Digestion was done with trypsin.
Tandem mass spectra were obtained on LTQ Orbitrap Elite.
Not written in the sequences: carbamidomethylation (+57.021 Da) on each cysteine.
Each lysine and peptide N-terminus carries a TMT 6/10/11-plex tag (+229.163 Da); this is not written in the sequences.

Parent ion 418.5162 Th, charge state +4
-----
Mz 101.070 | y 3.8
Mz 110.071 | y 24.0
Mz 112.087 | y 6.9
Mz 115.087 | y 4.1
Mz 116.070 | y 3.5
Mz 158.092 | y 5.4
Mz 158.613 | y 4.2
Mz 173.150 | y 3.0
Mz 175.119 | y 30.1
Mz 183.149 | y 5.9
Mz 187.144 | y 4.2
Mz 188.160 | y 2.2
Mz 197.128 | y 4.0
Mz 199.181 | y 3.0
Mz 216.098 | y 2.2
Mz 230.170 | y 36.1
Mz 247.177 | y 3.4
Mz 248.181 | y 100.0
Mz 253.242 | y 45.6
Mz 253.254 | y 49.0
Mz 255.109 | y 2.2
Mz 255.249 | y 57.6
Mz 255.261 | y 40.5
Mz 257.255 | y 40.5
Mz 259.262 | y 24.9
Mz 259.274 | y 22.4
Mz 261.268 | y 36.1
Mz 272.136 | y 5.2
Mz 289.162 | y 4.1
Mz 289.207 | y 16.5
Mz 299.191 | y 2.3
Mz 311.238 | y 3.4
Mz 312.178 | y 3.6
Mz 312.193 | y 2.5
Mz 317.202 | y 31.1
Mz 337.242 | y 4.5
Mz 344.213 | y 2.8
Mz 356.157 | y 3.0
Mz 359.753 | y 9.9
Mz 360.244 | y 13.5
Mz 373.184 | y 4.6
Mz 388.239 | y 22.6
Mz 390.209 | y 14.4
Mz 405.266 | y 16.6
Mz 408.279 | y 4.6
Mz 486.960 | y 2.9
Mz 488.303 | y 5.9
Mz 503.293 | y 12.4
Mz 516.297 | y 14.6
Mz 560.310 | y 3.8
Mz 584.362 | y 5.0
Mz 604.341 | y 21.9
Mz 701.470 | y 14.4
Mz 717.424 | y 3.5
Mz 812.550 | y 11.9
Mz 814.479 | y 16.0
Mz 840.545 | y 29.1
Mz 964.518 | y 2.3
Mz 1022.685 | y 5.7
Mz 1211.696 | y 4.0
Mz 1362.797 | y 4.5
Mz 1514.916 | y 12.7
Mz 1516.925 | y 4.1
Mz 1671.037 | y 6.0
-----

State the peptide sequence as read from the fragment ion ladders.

Taking the precursor at m/z 418.5162 with its charge of 4+, we get a neutral mass of 1670.036 Da.

y ladder as read from the C-terminus, with water plus a proton (19.018) as the base:
y1 175.119: +156.101 = R
y2 289.162: +114.043 = N
y3 390.209: +101.047 = T
y4 503.293: +113.084 = L/I
y5 604.341: +101.048 = T
y6 717.424: +113.083 = L/I
y7 814.479: +97.055 = P
Spacing between the final y ion and MH+: 856.56 = residues not identified by this step

Starting from a proton (1.007), the b series reads from the N-terminus:
b1 344.213: +343.206 = N with the terminal +229.16
b2 701.470: +357.257 = K(+229.16)

Between the cleavages of b 701.470 and y 814.479, by the precursor mass: 156.10 = R

The peptide NKRPITITNR is the match, with a theoretical mass of 1670.036 Da. The masses do not tell L from I, so that choice is not read from the ladders.

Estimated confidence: 90%
Fragment annotation: imm. R-NH3 (112.087), y1-NH3 (158.092), y1 (175.119), tag ion (230.170), y2-NH3 (272.136), y2 (289.162), b1 (344.213), y3-NH3 (373.184), y3 (390.209), y4 (503.293), y5 (604.341), b2 (701.470), y6 (717.424), y7 (814.479), b3-NH3 (840.545), precursor (1671.037)